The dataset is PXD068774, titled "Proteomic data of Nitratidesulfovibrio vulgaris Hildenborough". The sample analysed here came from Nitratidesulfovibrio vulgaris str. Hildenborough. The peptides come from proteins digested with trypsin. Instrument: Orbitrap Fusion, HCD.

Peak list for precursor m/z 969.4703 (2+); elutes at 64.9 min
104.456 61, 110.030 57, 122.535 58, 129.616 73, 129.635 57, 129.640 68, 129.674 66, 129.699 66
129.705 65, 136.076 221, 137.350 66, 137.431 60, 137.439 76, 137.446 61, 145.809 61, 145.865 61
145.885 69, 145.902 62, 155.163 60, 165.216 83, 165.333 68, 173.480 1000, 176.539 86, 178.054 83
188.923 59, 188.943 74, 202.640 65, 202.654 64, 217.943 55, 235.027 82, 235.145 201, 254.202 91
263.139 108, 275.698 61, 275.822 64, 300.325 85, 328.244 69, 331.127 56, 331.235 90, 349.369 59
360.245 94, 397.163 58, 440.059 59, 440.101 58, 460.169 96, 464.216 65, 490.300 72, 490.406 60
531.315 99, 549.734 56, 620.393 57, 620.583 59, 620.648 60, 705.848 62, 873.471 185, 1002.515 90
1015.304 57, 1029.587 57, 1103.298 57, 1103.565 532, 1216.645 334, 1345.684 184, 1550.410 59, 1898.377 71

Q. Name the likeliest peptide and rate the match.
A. YVNSEEITEENVAEALK 99%

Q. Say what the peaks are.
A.
m/z 1103.565: y10
m/z 1216.645: y11
m/z 136.076: imm Y
m/z 235.145: a2
m/z 873.471: y8
m/z 1345.684: y12
m/z 263.139: b2
m/z 531.315: y5
m/z 460.169: NSEE internal
m/z 331.235: y3
m/z 1002.515: y9
m/z 464.216: b4
m/z 331.127: NSE internal

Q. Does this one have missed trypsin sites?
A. The peptide contains none.

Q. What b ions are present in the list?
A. b2 and b4.

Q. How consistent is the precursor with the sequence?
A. That is an error of -0.3 ppm, since the calculated m/z is 969.4706.

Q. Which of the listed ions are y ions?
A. y3, y5, y8, y9, y10, y11 and y12.